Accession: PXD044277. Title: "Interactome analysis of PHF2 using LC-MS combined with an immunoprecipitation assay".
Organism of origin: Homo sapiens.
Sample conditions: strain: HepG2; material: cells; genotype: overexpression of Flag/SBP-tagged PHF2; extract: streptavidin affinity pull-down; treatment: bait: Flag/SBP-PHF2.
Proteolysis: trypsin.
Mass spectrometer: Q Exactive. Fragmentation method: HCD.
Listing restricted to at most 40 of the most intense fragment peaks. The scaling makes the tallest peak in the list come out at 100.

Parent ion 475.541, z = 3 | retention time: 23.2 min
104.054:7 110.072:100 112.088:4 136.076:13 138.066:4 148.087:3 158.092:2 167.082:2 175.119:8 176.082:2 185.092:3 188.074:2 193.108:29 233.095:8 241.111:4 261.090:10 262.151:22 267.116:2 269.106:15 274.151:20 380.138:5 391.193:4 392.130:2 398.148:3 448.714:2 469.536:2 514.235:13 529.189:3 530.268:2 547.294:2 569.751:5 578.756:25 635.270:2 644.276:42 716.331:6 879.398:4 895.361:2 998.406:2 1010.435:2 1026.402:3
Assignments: 175.119 [y1 +R] | 262.151 [y2 +S] | 391.193 [y3 +E] | 547.294 [y4 +R] | 274.151 [y4++] | 448.714 [y7++ +YAD] | 514.235 [y8++ +M] | 578.756 [y9++ +E] | 644.276 [y10++ +M] | 269.106 [b2 +HM] | 398.148 [b3 +E] | 529.189 [b4 +M] | 158.092 [y1-NH3] | 530.268 [y4-NH3] | 716.331 [y6-NH3] | 879.398 [y7-NH3] | 1010.435 [y8-NH3] | 569.751 [y9-H2O++] | 635.270 [y10-H2O++] | 380.138 [b3-H2O] | 241.111 [a2] | 469.536 [precursor-H2O+++] | 233.095 [ME-CO internal] | 261.090 [ME internal] | 392.130 [MEM internal] | 104.054 [M immonium] | 110.072 [H immonium] | 112.088 [R-NH3 immonium] | 136.076 [Y immonium]
Interpretation: HMEMYADRESR (confidence 0.99)
Theoretical neutral mass: 1423.5973 Da
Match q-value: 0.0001
From protein: Acetyl-CoA carboxylase 1 (ACACA, Q13085)
Neutral mass: 1423.601 Da
Order not shown by the fragments: Y5-D7